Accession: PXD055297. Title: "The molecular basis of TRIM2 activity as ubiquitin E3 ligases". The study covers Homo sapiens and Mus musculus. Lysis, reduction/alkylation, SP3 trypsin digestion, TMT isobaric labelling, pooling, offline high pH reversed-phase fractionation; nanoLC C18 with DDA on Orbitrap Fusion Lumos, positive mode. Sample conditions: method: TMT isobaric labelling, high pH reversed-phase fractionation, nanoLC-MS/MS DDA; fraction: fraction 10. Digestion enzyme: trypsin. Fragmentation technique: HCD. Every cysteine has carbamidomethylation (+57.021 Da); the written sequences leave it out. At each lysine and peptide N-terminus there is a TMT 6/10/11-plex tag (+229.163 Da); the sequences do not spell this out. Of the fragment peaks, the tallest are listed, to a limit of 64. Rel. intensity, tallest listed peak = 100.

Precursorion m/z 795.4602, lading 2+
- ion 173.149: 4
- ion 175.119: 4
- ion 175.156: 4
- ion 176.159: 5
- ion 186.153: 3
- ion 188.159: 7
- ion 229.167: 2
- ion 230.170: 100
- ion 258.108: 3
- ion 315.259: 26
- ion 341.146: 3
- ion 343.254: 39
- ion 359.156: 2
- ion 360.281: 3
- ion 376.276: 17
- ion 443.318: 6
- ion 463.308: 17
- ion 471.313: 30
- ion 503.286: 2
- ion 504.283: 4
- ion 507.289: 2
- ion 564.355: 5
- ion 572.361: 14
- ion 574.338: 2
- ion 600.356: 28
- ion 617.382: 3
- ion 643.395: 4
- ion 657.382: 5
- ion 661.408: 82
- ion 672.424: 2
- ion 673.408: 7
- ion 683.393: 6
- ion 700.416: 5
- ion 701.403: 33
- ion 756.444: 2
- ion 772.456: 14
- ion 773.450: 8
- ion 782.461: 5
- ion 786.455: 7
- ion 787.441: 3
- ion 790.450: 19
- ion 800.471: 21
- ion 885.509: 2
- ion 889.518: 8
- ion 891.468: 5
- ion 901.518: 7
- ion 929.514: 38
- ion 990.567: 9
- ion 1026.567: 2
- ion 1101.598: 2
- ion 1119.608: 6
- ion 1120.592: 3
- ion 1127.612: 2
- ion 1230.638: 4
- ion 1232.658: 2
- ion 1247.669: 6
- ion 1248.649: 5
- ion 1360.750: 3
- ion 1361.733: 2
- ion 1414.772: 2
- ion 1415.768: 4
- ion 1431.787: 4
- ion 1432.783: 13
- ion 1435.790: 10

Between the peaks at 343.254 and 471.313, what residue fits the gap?
Taking the difference yields 128.059, in agreement with glutamine (Q), residue mass 128.059.

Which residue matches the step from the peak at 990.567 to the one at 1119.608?
The spacing of 129.041 matches glutamate (E), whose residue mass is 129.043.

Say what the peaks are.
{"whole tag": 230.170, "internal QE": 258.108, "a1": 315.259, "internal QET-H2O": 341.146, "b1": 343.254, "internal QET": 359.156, "y1": 376.276, "a2": 443.318, "y2": 463.308, "b2": 471.313, "y3": 564.355, "a3": 572.361, "b3": 600.356, "y4-H2O": 643.395, "y4": 661.408, "a4": 673.408, "b4-H2O": 683.393, "b4": 701.403, "b5-H2O": 782.461, "prec-H2O²⁺": 786.455, "y5": 790.450, "b5": 800.471, "y6": 889.518, "a6": 901.518, "b6": 929.514, "y7": 990.567, "b7": 1026.567, "y8-H2O": 1101.598, "y8": 1119.608, "b8": 1127.612, "y9-NH3": 1230.638, "y9": 1247.669}

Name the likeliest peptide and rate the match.
LQETVEPTSK
Match confidence: near certain

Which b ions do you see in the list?
b1, b2, b3, b4, b5, b6, b7 and b8.